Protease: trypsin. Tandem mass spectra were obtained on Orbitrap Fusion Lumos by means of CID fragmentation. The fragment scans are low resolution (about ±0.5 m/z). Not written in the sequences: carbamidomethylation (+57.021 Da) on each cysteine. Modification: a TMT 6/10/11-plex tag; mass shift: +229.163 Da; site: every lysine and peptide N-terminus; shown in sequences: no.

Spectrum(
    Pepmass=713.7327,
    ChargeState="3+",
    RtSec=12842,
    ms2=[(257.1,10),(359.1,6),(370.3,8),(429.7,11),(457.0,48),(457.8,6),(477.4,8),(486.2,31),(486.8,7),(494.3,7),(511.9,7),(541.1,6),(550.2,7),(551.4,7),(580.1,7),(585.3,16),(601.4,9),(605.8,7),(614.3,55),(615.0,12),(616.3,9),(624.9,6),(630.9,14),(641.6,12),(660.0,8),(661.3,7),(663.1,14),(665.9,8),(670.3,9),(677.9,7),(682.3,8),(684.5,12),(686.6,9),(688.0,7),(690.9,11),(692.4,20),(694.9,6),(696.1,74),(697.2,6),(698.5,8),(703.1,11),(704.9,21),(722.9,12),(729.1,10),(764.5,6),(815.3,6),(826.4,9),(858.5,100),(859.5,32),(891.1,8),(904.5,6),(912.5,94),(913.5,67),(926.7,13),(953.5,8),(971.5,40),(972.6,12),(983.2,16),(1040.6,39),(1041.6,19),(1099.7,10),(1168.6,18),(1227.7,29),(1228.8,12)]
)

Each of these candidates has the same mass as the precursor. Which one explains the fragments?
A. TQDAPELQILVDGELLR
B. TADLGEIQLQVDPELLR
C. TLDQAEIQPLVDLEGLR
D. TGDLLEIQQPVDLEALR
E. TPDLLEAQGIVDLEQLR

Select D (TGDLLEIQQPVDLEALR). The matched b and y ions number 2 for A, 2 for B, 3 for C, 16 for D and 1 for E.

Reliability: 99%
Marked peaks: 429.7 (b6^2); 457.0 (y8^2); 511.9 (y9-18^2); 550.2 (b8^2); 585.3 (y10^2); 601.4 (y5); 614.3 (b9^2); 616.3 (b4); 641.6 (y11^2); 663.1 (b10^2); 815.3 (y7); 826.4 (b13^2); 858.5 (b6); 859.5 (b6 isotope); 891.1 (b14^2); 912.5 (y8); 913.5 (y8 isotope); 926.7 (b15^2); 953.5 (b7-18); 971.5 (b7); 972.6 (b7 isotope); 983.2 (b16^2); 1040.6 (y9); 1041.6 (y9 isotope); 1099.7 (b8); 1168.6 (y10); 1227.7 (b9); 1228.8 (b9 isotope)